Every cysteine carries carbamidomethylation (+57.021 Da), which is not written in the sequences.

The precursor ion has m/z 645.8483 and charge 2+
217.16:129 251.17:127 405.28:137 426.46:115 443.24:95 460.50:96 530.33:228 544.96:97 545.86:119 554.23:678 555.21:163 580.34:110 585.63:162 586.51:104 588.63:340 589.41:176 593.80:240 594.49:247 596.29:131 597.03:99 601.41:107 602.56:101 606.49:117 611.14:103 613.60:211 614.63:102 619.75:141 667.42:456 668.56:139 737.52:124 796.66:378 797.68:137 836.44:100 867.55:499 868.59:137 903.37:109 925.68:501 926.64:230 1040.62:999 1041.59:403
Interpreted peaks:
251.17 b2
426.46 y3
554.23 y4
555.21 y4 M+1
606.49 b5-H2O
667.42 y5
668.56 y5 M+1
737.52 b6
796.66 y6
797.68 y6 M+1
925.68 y7
926.64 y7 M+1
1040.62 y8
1041.59 y8 M+1
First choice: NK(+8)DEEIQQLR(+10) - very strong, 99%
Calculated mass: 1289.6694 Da
Precursor mass error: +9.8 ppm
Explained intensity: 53%
Bond coverage: 6 of 9
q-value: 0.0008
From protein: Unconventional myosin-XVIIIa (Myo18a, Q9JMH9)
Position in protein: 1254-1263
Neutral mass: 1289.682 Da
Residues whose order the peaks leave open: N1-K2, Q8-R10

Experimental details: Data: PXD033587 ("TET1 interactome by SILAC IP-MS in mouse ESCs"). In terms of species, the sample is from Mus musculus. Experimental condition: material: embryonic stem cells; silac mix: empty vector IP (light) vs Tet1 FLAG IP (heavy). The proteins had been digested by trypsin. Run on LTQ Orbitrap Velos, fragmented with CID. Low-resolution MS/MS; allow 0.5 m/z on fragment masses.